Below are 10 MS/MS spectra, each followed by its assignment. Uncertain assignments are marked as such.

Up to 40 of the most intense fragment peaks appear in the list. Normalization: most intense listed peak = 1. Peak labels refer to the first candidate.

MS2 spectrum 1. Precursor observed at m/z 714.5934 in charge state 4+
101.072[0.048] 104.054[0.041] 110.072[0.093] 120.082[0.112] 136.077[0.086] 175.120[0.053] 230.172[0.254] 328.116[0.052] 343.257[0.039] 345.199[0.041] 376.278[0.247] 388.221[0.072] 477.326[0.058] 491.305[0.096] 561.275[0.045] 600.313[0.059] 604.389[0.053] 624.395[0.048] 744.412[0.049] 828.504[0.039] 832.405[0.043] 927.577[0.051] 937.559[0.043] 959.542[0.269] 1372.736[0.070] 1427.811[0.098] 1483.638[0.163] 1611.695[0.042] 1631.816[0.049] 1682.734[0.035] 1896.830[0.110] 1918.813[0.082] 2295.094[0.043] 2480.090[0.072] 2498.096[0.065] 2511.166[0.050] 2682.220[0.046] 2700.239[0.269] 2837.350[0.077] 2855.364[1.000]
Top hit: no confident match

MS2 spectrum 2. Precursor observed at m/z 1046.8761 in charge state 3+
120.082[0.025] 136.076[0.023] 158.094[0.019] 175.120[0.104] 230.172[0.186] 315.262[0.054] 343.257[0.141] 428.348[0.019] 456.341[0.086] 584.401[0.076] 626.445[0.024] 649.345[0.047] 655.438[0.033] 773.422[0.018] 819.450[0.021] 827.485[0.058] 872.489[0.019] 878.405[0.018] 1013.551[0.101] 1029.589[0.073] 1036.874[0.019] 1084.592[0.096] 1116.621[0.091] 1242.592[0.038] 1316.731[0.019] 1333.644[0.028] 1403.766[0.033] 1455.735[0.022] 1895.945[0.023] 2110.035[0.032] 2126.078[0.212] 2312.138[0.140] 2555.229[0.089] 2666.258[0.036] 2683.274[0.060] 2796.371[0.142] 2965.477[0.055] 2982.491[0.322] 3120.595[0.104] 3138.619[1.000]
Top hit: no reliable match

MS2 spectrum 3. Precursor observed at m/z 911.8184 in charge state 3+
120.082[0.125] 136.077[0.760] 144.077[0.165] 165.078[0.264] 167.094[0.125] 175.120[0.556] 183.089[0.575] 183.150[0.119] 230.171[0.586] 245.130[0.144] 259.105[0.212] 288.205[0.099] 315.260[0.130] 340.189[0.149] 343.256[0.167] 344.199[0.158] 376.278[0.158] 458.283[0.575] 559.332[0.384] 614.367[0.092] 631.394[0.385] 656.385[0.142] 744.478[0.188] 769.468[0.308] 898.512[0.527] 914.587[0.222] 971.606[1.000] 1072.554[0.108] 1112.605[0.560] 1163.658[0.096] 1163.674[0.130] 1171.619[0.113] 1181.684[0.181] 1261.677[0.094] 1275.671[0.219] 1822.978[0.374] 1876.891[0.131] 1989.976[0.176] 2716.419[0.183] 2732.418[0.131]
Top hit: unidentified

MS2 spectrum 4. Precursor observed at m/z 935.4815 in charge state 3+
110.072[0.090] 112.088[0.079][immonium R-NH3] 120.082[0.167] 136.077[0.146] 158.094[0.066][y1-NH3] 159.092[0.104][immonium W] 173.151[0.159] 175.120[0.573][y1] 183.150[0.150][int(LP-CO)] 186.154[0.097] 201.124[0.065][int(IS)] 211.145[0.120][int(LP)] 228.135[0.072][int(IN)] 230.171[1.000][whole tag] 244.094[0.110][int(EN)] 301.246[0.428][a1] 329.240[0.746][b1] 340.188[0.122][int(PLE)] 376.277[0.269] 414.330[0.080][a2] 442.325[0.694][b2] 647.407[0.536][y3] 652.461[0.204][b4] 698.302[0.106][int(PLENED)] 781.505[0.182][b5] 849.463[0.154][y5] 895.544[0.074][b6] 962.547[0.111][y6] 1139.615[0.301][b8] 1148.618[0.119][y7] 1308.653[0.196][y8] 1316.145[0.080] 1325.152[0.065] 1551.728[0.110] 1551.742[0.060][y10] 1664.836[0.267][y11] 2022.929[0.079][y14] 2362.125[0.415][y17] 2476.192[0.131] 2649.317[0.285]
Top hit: (tmt)-VLPLENEDINEC(cam)WISDK(tmt)DR via the M+1 peak
Probability: 0.90

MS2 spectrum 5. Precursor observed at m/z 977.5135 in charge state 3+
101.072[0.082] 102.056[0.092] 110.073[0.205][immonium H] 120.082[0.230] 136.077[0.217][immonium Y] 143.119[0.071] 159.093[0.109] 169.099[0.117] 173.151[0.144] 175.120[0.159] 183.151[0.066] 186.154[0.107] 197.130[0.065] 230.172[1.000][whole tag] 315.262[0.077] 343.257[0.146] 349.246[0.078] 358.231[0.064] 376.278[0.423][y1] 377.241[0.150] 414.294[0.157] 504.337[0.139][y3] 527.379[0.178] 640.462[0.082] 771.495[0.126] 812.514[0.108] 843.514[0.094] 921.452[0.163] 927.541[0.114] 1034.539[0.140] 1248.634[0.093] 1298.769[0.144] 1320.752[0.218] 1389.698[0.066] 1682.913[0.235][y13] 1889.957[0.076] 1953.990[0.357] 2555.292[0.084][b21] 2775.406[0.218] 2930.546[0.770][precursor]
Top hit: (tmt)-AC(cam)PGRHRSPLVMAC(cam)VNDYLAGK(tmt)
Probability: 0.45

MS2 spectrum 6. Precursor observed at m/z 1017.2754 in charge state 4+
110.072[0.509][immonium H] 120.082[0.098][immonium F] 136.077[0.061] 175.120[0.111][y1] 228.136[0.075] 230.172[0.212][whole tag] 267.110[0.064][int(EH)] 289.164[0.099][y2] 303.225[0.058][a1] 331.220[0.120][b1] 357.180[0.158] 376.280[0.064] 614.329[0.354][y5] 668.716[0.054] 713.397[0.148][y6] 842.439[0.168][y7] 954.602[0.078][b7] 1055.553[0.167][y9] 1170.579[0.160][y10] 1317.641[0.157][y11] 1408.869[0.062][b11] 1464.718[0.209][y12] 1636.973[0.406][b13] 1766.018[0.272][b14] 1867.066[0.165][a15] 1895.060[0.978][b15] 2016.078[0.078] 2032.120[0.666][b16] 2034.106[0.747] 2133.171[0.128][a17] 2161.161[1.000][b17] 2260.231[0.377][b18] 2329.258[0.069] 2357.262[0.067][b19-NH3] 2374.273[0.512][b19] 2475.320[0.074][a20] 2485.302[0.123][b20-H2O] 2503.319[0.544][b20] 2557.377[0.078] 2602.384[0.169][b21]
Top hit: (tmt)-TPGITVRPIIMLDEEHEVNEVFFDNVEVPVENR
Probability: 0.99

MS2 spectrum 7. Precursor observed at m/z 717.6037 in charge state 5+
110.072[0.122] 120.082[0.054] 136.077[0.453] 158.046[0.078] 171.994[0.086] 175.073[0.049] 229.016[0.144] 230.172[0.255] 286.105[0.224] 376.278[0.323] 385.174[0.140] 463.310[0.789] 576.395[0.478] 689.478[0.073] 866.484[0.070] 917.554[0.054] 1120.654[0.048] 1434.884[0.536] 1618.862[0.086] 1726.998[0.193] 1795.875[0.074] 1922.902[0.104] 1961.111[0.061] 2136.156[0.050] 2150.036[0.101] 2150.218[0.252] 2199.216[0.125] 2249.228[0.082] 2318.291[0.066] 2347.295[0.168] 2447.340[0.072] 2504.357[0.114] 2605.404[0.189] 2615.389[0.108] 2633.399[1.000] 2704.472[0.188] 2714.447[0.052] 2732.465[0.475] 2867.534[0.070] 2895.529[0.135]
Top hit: unassigned

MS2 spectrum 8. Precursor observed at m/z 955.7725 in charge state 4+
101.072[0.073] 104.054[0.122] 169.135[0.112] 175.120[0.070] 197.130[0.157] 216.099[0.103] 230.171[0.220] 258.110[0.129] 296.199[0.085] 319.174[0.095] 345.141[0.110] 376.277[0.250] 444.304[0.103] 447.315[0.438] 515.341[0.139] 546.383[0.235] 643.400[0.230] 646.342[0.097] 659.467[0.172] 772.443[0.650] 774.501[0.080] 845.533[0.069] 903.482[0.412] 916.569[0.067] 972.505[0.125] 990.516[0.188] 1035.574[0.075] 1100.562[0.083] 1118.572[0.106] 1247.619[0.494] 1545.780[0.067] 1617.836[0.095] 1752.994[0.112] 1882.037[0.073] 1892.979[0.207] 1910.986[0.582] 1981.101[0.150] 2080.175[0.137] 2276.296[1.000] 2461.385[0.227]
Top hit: no confident match

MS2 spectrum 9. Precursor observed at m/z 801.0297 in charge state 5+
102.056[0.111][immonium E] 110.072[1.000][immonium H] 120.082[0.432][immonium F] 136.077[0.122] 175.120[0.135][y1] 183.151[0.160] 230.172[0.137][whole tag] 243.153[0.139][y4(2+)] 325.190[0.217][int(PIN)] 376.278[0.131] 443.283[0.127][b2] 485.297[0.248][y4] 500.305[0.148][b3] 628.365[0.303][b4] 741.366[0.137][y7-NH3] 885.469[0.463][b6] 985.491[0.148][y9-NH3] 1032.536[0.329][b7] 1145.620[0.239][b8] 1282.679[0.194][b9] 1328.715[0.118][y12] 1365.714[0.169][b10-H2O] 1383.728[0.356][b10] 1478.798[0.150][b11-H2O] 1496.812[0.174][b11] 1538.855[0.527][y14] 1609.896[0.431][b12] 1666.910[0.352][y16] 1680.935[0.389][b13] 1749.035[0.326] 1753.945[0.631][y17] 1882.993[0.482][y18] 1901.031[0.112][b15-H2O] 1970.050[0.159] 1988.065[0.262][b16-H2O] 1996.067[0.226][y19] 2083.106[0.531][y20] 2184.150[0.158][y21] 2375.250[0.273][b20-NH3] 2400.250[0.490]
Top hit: (tmt)-NVGQQEFIHTLLAHTSLESGAPINLVMIGTDGRPR
Probability: 0.99

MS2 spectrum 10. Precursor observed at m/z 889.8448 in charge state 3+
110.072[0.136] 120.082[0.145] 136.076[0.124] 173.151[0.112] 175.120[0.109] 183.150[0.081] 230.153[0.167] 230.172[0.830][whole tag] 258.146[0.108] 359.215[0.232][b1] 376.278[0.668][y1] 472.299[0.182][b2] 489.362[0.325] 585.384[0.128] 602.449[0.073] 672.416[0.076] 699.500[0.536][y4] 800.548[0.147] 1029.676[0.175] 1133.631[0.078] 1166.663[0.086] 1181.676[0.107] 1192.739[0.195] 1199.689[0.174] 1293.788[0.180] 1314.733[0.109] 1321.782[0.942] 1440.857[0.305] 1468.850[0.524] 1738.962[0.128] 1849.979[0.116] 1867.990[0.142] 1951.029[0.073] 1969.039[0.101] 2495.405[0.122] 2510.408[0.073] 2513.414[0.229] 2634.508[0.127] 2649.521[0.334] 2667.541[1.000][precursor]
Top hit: (tmt)-ELTDAELARMRPAREILPK(tmt)
Probability: 0.35

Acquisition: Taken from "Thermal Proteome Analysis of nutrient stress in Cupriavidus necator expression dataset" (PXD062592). Source species: Cupriavidus necator H16. The protein sample was treated with trypsin for digestion. Acquisition was done on Q Exactive. Where isotope peaks gave a fragment's charge, it was converted to its singly charged m/z.